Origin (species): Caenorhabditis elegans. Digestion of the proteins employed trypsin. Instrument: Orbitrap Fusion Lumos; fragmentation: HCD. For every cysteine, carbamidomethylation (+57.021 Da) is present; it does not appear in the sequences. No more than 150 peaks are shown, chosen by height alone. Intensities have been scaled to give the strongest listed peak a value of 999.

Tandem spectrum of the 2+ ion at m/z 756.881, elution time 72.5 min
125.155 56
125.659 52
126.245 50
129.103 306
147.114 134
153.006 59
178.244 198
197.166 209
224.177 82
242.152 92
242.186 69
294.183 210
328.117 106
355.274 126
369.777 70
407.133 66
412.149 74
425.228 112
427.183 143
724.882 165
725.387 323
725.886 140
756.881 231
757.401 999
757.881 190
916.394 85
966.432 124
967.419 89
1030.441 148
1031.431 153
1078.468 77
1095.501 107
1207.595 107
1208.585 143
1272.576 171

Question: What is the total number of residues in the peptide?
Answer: The peptide is 13 residues long.

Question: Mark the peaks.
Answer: y1 +K 147.114 | y2 +F 294.183 | y3 +M 425.228 | y8 916.394 | y9 +N 1030.441 | b2 +KI 242.186 | b3 +I 355.274 | y1-18 129.103 | b2-18 224.177 | prec-64(2+) 724.882

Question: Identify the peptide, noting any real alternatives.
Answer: KIIQNEGM[Oxidation]SAMFK
Assignment confidence: good, 95%